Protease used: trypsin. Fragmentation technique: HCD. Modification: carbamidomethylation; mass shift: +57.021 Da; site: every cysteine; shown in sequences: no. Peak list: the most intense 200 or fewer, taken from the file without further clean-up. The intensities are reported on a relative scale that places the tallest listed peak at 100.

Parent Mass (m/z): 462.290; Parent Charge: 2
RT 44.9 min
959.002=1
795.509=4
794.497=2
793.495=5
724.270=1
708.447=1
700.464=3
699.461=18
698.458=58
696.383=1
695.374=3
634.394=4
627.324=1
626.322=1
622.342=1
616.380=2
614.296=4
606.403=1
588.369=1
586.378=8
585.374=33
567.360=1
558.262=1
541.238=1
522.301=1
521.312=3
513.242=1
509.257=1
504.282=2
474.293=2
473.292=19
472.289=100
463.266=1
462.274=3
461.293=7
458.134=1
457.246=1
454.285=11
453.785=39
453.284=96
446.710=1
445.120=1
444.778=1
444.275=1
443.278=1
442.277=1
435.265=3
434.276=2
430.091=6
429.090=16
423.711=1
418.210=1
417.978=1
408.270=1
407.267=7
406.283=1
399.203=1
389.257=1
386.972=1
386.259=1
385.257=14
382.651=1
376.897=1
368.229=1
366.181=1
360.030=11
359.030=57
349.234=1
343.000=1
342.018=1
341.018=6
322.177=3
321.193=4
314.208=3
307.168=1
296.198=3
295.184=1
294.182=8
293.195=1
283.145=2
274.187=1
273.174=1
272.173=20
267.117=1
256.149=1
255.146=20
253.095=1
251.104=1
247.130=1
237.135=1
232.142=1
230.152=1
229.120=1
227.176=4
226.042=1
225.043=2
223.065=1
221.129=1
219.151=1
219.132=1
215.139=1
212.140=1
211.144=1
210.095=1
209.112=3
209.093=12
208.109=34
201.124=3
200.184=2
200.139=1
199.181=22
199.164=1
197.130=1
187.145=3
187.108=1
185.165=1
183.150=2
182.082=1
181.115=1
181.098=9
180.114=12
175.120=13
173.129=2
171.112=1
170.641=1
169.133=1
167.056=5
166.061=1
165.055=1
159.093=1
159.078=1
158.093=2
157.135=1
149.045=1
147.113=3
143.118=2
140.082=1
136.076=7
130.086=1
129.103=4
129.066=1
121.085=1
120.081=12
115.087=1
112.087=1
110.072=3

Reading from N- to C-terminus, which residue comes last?
Arginine, symbol R.

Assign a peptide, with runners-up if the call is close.
QPLISLPR
Confidence: 99%

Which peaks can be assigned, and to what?
112.087 R-NH3 immonium
158.093 y1-NH3+
173.129 internal IS-CO
175.120 y1+
183.150 internal PL-CO
199.181 internal LI-CO
200.184 internal LI-CO 13C
201.124 internal IS
208.109 b2-H2O+
209.093 b2-NH3+
209.112 b2-H2O+ 13C
210.095 b2-NH3+ 13C
211.144 internal PL
227.176 internal LI
255.146 y2-NH3+
256.149 y2-NH3+ 13C
272.173 y2+
273.174 y2+ 13C
296.198 internal LIS-H2O
314.208 internal LIS
321.193 b3-H2O+
322.177 b3-NH3+
368.229 y3-NH3+
385.257 y3+
386.259 y3+ 13C
389.257 y7-H2O++
434.276 b4-H2O+
435.265 b4-NH3+
453.284 p-H2O++
453.785 p-H2O++ 13C
454.285 p-H2O++ 13C2
472.289 y4+
473.292 y4+ 13C
474.293 y4+ 13C2
521.312 b5-H2O+
567.360 y5-H2O+
585.374 y5+
586.378 y5+ 13C
634.394 b6-H2O+
698.458 y6+
699.461 y6+ 13C
700.464 y6+ 13C2
795.509 y7+

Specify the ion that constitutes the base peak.
The peak at m/z 472.289 belongs to y4+, i.e. the last 4 residues (SLPR), charge 1+.

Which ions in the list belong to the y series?
y1, y2, y3, y4, y5, y6 and y7.